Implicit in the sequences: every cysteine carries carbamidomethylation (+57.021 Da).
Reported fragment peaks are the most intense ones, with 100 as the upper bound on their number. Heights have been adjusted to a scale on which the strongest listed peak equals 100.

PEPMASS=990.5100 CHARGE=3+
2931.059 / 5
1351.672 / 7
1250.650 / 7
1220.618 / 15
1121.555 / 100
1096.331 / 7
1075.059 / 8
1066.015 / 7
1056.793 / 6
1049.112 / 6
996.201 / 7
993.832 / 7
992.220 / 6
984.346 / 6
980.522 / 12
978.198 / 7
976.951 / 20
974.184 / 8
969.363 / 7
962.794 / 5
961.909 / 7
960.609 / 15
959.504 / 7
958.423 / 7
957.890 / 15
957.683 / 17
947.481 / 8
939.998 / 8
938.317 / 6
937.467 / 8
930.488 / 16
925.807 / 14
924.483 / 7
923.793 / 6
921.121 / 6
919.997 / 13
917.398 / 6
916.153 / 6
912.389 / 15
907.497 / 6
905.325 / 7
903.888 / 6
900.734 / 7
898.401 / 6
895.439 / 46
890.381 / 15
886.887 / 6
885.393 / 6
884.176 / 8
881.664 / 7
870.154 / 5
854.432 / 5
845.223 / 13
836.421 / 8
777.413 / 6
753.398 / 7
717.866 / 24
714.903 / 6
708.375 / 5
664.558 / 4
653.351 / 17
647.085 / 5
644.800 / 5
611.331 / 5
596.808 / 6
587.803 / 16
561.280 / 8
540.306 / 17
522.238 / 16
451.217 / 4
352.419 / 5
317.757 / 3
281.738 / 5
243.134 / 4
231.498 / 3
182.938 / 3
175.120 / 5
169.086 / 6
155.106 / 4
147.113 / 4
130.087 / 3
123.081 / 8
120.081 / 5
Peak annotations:
175.12  y1+
708.38  y6+
836.42  y7+
1121.56  y10+
561.28  y10++
1220.62  y11+
1351.67  y12+
522.24  b4+
895.44  b7+
596.81  b10++
653.35  b11++
717.87  b12++
753.40  b13++
980.52  y18-H2O++
587.80  b10-H2O++
120.08  immonium F
Candidate sequences:
1. [Carbamyl]-NHVQPYIPSILEALMVPTSQGFTEVR: 90%
PTMs: carbamylation on the N-terminus | Molecular formula: C133H209N35O40S | Explained intensity: 37% | Bond coverage: 12 of 25 | Protein: Protein Niban 2 (NIBAN2, Q96TA1) | Species: Homo sapiens | Observed mass: 2968.508 Da | Residues whose order the peaks leave open: N1-Q4, P5-I7, P8-I10, P17-S19, G21-V25

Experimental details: The material is from Homo sapiens. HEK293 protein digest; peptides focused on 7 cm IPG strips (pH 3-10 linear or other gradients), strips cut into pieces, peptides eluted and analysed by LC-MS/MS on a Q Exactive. Conditions of this sample: run type: fraction series; strain: HEK293; material: cells; fraction: 09. The digesting enzyme was trypsin. The data were collected using HCD fragmentation.